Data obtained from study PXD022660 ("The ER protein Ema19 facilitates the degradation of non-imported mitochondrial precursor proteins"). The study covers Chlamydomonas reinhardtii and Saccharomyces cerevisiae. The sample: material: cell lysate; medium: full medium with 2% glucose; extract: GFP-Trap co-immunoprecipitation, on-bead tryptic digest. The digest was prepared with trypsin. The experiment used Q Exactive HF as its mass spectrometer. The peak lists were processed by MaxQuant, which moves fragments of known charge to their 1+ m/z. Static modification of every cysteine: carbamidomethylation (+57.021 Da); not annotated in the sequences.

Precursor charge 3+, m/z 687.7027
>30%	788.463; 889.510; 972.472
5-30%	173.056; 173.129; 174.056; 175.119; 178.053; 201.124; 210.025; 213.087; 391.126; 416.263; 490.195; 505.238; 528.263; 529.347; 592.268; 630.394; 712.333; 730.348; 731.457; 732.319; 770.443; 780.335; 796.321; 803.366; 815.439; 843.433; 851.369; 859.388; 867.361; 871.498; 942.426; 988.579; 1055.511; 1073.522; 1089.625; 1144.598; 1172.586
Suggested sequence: ISDRGNSIETVTGTTIQLR
Assignment confidence: 99%
Precursor mass error: +0.0 ppm; Taxon: Saccharomyces cerevisiae; Measured neutral mass: 2060.086 Da; Stretches of unproven order: I1-S2, D3-S7, G13-T14, Q17-L18
What each peak is:
m/z 173.129: a2
m/z 175.119: y1
m/z 201.124: b2
m/z 416.263: y3
m/z 528.263: b10-18^2
m/z 529.347: y4
m/z 630.394: y5
m/z 712.333: b7-18
m/z 730.348: b7
m/z 788.463: y7
m/z 815.439: a8
m/z 843.433: b8
m/z 871.498: y8-18
m/z 889.510: y8
m/z 972.472: b9
m/z 988.579: y9
m/z 1055.511: b10-18
m/z 1073.522: b10
m/z 1089.625: y10
m/z 1144.598: a11
m/z 1172.586: b11